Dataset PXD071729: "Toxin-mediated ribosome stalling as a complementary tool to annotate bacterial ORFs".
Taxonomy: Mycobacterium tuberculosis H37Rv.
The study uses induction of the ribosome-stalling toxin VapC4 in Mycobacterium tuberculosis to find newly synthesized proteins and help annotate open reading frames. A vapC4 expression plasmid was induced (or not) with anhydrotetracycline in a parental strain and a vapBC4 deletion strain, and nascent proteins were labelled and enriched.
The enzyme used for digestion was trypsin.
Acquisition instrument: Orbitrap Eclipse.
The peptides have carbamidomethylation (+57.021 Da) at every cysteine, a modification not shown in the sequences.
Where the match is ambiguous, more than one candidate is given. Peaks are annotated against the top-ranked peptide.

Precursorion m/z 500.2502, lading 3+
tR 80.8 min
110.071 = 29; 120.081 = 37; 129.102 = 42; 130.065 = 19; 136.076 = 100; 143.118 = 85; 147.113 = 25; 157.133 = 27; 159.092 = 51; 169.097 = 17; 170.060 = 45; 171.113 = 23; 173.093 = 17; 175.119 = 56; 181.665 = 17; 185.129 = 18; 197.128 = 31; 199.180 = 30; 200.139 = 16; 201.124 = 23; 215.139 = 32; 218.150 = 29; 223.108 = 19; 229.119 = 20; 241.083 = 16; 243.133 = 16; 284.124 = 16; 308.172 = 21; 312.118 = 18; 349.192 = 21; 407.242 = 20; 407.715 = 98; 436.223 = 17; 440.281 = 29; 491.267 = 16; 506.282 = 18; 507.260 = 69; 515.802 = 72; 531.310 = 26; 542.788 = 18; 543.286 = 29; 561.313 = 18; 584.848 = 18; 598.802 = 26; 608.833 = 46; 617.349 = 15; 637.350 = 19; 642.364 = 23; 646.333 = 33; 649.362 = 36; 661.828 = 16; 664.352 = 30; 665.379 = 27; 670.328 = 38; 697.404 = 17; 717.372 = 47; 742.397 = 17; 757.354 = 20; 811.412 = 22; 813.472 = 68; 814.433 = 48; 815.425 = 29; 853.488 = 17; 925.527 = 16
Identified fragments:
  136.076 Y immonium
  143.118 a2
  507.260 y5
  129.102 y1-H2O
  670.328 y6
  218.150 y2
  110.071 H immonium
  147.113 y1
  171.113 b2
  201.124 y2-NH3
  811.412 b8-H2O
  349.192 y3
  308.172 b3
  757.354 y7
  561.313 b6-H2O
  742.397 b7
  436.223 y4
  200.139 y2-H2O
Interpretation: GIHISAYSYASMAK 99%
Elemental formula: C67H103N17O20S; Calculated mass: 1497.7286 Da; Matched intensity: 31%; Bonds covered: 9 of 13